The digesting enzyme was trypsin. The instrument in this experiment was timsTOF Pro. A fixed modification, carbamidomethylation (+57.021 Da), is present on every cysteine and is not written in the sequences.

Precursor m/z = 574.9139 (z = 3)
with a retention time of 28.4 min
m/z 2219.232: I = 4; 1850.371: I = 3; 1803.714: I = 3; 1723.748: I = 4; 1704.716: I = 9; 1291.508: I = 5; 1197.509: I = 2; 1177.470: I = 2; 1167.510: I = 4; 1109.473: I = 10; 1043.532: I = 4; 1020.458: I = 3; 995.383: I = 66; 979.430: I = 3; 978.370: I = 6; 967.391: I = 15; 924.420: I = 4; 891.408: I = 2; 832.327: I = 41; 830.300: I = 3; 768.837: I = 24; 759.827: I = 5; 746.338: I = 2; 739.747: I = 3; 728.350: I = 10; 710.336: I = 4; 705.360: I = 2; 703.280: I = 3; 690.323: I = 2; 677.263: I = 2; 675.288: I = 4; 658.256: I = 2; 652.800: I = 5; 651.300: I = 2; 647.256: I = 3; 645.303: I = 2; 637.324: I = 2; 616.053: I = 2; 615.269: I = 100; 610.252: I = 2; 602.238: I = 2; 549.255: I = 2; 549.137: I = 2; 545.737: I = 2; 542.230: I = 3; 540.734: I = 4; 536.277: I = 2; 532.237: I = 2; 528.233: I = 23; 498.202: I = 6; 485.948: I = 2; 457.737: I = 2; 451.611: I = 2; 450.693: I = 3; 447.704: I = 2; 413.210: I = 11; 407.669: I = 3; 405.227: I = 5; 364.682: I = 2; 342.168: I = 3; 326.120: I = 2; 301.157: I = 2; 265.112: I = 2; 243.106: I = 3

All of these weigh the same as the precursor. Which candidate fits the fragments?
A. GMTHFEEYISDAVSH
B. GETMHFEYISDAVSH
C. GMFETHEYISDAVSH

It is B, GETMHFEYISDAVSH.

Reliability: 99%
Matched peaks:
ion	m/z
y2	243.11
y3	342.17
y7^2+	364.68
b7-H2O^2+	407.67
y4	413.21
b8^2+	498.20
y5	528.23
b9-H2O^2+	545.74
y6	615.27
y11^2+	652.80
a6	675.29
b6	703.28
y7-H2O	710.34
y7	728.35
y13-H2O^2+	759.83
y13^2+	768.84
b7	832.33
y8	891.41
a8	967.39
b8	995.38
y9	1020.46
y10	1167.51
b10-H2O	1177.47